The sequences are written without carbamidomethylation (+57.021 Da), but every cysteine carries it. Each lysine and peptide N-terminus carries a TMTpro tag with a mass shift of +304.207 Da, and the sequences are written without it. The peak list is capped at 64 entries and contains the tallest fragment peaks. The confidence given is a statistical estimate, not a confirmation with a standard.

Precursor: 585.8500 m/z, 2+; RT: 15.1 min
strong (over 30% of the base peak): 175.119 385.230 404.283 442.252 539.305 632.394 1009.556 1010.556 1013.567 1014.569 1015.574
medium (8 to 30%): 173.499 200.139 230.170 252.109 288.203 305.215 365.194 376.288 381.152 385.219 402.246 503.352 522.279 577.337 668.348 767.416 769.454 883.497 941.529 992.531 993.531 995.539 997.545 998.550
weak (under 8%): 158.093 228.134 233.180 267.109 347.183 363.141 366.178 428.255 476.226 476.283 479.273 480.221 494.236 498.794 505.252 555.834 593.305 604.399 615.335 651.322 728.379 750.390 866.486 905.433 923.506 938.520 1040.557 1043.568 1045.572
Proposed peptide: VVEHNIR
Est. probability: 0.99
Modified residues: only the fixed ones
Molecular formula: C45[13C]7H88N14[15N]2O14
Calculated mass: 1169.6841 Da
Intensity explained: 50%
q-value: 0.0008
Measured neutral mass: 1169.685 Da
Fragment assignments:
mz,ion
158.093,y1-NH3
175.119,y1
200.139,int(NI-CO)
228.134,int(NI)
252.109,int(HN)
267.109,int(EH)
288.203,y2
305.215,tag ion
363.141,int(EHN-H2O)
365.194,int(HNI)
366.178,int(VEH)
376.288,a1
381.152,int(EHN)
385.219,y3-NH3
385.230,b4²⁺
402.246,y3
404.283,b1
442.252,b5²⁺
480.221,int(VEHN)
494.236,int(EHNI)
498.794,b6²⁺
503.352,b2
522.279,y4-NH3
539.305,y4
577.337,precursor-NH3²⁺
604.399,a3
632.394,b3
651.322,y5-NH3
668.348,y5
750.390,y6-NH3
767.416,y6
769.454,b4
883.497,b5

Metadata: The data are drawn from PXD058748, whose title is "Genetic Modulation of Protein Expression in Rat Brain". The sample analysed here came from Rattus norvegicus. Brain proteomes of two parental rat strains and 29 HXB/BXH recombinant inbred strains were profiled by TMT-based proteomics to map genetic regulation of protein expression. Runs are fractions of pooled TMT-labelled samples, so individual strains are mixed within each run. The sample: material: whole brain. For digestion, trypsin was used. The instrument was Orbitrap Fusion, and the fragmentation method was HCD.